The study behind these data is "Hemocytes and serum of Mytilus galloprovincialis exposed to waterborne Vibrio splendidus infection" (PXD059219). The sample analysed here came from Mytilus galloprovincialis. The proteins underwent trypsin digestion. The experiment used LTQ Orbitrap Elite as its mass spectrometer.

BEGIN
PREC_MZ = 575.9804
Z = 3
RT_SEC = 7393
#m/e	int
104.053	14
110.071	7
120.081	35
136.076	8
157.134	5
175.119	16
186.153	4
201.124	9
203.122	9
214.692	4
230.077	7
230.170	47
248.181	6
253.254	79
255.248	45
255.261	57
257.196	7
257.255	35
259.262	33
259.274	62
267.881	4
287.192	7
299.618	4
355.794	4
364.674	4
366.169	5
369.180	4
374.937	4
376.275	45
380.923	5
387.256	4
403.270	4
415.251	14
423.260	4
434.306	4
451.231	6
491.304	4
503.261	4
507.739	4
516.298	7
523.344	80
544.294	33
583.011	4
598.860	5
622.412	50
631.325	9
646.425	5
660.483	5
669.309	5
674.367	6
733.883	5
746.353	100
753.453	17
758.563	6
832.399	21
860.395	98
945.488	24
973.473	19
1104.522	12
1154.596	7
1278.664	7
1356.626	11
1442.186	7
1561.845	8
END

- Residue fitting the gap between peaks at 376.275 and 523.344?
  They sit 147.069 apart, and that matches phenylalanine (F) (residue mass 147.068).

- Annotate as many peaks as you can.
  376.275 -> y1, 523.344 -> y2, 622.412 -> y3, 753.453 -> y4, 287.192 -> b1, 415.251 -> b2, 544.294 -> b3, 631.325 -> b4, 746.353 -> b5, 860.395 -> b6, 973.473 -> b7, 1104.522 -> b8, 387.256 -> a2, 516.298 -> a3, 832.399 -> a6, 945.488 -> a7, 230.077 -> int. DN, 104.053 -> immonium M, 120.081 -> immonium F, 230.170 -> cleaved tag

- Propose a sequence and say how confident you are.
  - [TMT6plex]-GQESDNLMVFK[TMT6plex] (99%)

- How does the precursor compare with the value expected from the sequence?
  Taking 575.9797 as the calculated m/z, the error equals +1.2 ppm.

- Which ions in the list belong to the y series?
  y1, y2, y3 and y4.

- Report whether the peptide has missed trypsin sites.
  Count: 0.